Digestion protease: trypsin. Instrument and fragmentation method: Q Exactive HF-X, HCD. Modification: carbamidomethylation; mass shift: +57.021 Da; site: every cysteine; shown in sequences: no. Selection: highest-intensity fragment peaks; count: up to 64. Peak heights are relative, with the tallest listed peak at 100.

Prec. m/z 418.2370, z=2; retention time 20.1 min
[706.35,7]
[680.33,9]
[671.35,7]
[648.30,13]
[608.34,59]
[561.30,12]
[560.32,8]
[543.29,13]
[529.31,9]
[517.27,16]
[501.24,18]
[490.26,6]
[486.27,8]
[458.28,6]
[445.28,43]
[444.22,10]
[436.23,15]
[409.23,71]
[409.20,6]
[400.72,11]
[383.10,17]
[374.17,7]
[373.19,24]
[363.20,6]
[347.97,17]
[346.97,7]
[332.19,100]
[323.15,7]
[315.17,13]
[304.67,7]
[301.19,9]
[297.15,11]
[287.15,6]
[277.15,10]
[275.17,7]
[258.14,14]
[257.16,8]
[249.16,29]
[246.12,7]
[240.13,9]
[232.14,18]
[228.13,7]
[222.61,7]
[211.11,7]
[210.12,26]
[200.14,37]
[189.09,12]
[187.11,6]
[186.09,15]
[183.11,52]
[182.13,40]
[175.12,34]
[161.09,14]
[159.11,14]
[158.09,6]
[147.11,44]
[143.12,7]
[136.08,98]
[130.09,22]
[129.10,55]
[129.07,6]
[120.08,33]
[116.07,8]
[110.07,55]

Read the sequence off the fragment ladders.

The neutral mass calculated from the precursor m/z 418.2370 and charge 2+ is 834.459 Da.

y series, C-terminal end first, starting from the mass of water plus a proton (19.018):
y1 147.11: +128.09 = K
y2 275.17: +128.06 = Q
y3 332.19: +57.02 = G
y4 445.28: +113.09 = L/I
y5 608.34: +163.06 = Y
Spacing between the final y ion and MH+: 227.13 = possibly A + R, or L/I + N, or Q + V (order not shown)

The b-ion series, read from the N-terminus, with a start of 1.007 (one proton):
b2 228.13: +227.12 = possibly A + R, or L/I + N, or Q + V (order not shown)
b? 561.30: +333.17 = unidentified residues
Gap between the last b ion and the whole peptide (MH+, less water): 256.16 = possibly K + Q (order not shown)

So far the sequence reads {227.12}YLGQK, with masses in place of the unread parts. L = Leu or Ile.

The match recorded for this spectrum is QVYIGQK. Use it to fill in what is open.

QV accounts for the 227.12 gap (calc. 227.127).
Calculated mass 834.460 Da; observed 834.459 Da.

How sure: very high, 99%
Fragment assignments:
129.10,y1-H2O
130.09,y1-NH3
136.08,Imm-Y
147.11,y1
158.09,int GQ-CO
186.09,int GQ
200.14,a2
210.12,b2-H2O
211.11,b2-NH3
228.13,b2
249.16,int YI-CO
257.16,y2-H2O
258.14,y2-NH3
275.17,y2
277.15,int YI
304.67,y5^2
315.17,y3-NH3
332.19,y3
373.19,b3-H2O
374.17,b3-NH3
409.23,precursor-H2O^2
445.28,y4
486.27,b4-H2O
543.29,b5-H2O
561.30,b5
608.34,y5
671.35,b6-H2O